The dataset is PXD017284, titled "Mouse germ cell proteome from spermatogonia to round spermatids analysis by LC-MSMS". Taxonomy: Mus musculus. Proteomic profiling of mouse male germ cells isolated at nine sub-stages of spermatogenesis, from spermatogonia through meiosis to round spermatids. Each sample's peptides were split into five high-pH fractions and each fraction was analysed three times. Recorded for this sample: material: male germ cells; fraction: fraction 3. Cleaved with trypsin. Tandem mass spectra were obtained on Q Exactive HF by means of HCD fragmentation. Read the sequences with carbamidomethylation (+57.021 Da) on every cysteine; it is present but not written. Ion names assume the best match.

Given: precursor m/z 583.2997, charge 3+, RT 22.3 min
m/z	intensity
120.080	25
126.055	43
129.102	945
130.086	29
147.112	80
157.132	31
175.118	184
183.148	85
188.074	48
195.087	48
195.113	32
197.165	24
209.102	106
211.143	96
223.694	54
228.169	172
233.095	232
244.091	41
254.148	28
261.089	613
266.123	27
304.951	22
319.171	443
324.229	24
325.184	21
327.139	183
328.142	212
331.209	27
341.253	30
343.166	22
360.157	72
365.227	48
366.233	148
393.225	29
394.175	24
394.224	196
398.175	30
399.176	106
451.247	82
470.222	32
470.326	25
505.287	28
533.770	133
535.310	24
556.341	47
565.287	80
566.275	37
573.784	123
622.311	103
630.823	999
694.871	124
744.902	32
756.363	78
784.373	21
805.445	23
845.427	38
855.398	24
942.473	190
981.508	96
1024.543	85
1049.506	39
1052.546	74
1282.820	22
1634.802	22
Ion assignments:
175.12  y(1)
195.11  int(PP)
228.17  int(VK)
233.10  a(2)
261.09  b(2)
319.17  y(3)
360.16  b(3)
505.29  int(PPPGR)
533.77  y(10)^2+
573.78  y(11)-NH3^2+
622.31  y(12)-NH3^2+
630.82  y(12)^2+
694.87  y(13)^2+
756.36  y(7)
1049.51  y(10)-NH3
Assignment: MEVKPPPGRPQPDSGR - strong
Modified residues: none
Monoisotopic mass: 1746.8835 Da
Matched intensity: 47%
Backbone bonds with an ion: 7 of 15
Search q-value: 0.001
Protein match: Heterogeneous nuclear ribonucleoprotein A3 (Hnrnpa3, Q8BG05)
Location: 1-16
Organism: Mus musculus
Order taken from the database: M1-E2, P7-R9, P10-D13, S14-G15